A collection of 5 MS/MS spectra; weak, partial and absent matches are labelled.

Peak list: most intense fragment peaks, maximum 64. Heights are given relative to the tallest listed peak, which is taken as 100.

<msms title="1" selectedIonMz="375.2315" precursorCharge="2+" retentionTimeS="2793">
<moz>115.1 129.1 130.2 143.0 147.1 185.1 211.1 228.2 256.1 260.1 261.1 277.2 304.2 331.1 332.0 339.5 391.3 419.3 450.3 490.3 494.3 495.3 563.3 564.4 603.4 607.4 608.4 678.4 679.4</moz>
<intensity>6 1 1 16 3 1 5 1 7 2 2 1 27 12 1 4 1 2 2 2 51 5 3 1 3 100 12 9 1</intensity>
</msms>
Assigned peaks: 607.4 y5, 494.3 y4, 304.2 y5(2+), 143.0 b2, 608.4 y5 13C, 678.4 y6, 256.1 b3, 115.1 a2, 495.3 y4 13C, 603.4 b6, 147.1 y1, 490.3 b5, 260.1 y2, 419.3 b4, 228.2 a3, 679.4 y6 13C
Best candidate: AAIYALK
Confidence: 99%
Intensity explained: 87%

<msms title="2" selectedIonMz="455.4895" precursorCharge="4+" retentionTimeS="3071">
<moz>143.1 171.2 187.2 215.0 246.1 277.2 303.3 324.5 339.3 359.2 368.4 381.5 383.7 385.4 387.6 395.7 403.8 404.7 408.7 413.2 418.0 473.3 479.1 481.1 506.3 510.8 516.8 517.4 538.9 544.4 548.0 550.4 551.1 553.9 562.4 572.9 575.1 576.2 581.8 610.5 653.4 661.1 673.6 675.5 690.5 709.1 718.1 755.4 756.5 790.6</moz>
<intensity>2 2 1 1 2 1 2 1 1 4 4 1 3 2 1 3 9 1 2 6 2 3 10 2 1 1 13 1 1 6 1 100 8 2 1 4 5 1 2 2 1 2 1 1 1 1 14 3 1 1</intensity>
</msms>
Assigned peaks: 550.4 y14(3+), 718.1 y12(2+), 516.8 y13(3+) or b10-H2O(2+), 479.1 y12(3+), 575.1 y9(2+), 383.7 y9(3+), 303.3 y2, 143.1 a2
Best candidate: GITINTAHIEYSTDKR
Confidence: 99%
Intensity explained: 61%

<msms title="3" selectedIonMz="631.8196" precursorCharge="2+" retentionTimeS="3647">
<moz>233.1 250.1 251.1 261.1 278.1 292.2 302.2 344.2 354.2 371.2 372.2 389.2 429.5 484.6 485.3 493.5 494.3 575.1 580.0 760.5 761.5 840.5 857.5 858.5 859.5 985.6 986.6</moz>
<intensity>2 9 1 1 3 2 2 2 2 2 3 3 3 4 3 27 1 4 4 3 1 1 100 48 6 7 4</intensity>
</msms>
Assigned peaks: 857.5 y6, 858.5 y6 13C, 493.5 y7(2+), 250.1 a2, 985.6 y7, 575.1 y8(2+), 986.6 y7 13C, 429.5 y6(2+), 278.1 b2, 389.2 b3-NH3, 840.5 y6-NH3
Best candidate: NYKPQFYFR
Confidence: 99%
Intensity explained: 84%

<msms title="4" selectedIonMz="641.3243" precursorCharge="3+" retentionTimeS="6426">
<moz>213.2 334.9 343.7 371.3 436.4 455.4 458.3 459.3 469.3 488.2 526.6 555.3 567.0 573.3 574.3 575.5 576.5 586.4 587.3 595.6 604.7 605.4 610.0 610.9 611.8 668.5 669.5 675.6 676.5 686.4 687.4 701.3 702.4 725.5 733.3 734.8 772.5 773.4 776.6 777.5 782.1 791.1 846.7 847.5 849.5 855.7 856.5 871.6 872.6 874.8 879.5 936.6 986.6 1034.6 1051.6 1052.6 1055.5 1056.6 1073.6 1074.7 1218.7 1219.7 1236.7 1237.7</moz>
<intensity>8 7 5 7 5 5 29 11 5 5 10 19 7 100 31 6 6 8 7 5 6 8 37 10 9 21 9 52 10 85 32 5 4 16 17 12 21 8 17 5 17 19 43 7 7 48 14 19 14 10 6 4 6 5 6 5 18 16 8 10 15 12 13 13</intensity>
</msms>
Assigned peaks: 573.3 y5, 686.4 y6, 675.6 b12(2+), 855.7 y15(2+), 846.7 y15-H2O(2+), 610.0 b11-H2O(2+), 687.4 y6 13C, 574.3 y5 13C, 458.3 y4, 772.5 b7, 555.3 y5-H2O, 791.1 y14(2+), 871.6 b8, 1055.5 b10-H2O, 782.1 y14-H2O(2+), 776.6 b14(2+), 733.3 b13(2+), 725.5 y13-H2O(2+), 1236.7 b11, 734.8 y13(2+), 459.3 y4 13C, 526.6 y9(2+), 874.8 b16(2+), 773.4 b7 13C, 213.2 b2, 1073.6 b10, 586.4 b5, 849.5 y7, 567.0 y10-H2O(2+), 371.3 y3, 1051.6 y9, 986.6 b9, 701.3 b6, 1052.6 y9 13C, 455.4 b4, 1034.6 y9-NH3, 343.7 y6(2+), 436.4 b8(2+), 936.6 y8
Best candidate: VLELMDAVDSYIDSPVR
Confidence: 99%
Intensity explained: 77%

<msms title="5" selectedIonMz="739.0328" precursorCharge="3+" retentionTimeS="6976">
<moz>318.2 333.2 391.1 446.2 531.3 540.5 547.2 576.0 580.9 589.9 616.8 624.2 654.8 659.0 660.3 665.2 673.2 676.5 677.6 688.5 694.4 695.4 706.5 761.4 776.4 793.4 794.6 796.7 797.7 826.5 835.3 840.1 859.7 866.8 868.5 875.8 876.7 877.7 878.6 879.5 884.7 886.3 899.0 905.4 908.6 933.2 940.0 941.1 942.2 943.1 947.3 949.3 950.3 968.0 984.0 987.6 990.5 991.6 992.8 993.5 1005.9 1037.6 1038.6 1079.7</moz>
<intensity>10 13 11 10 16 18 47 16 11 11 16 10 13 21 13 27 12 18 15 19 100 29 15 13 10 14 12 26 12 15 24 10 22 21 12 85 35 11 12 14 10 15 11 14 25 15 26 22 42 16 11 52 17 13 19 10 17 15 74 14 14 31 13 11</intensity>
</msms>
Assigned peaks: 694.4 y6, 992.8 b17(2+), 547.2 y5, 942.2 b16(2+), 1037.6 y9, 695.4 y6 13C, 908.6 y8, 540.5 b9(2+), 990.5 b8-H2O, 793.4 y7, 333.2 y3, 761.4 b13(2+), 1038.6 y9 13C, 589.9 b10(2+), 446.2 y4, 776.4 y7-NH3
Best candidate: EM[+15.9949]DKPFLMAVEDVFTITGR
Confidence: 80%
Next best: EMDKPFLM[+15.9949]AVEDVFTITGR 15%

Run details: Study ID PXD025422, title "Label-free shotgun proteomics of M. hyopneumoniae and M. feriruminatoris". Species in the dataset: Mesomycoplasma hyopneumoniae 232 and Mycoplasma feriruminatoris. Conditions of this sample: strain: 232; material: cells; medium: Hayflick medium without glucose with 0.5% sodium pyruvate; time: 48 h growth. Proteins were proteolysed with trypsin. Instrument and fragmentation method: LTQ Orbitrap Velos, CID. Fragment masses are of low resolution, good to about 0.5 m/z.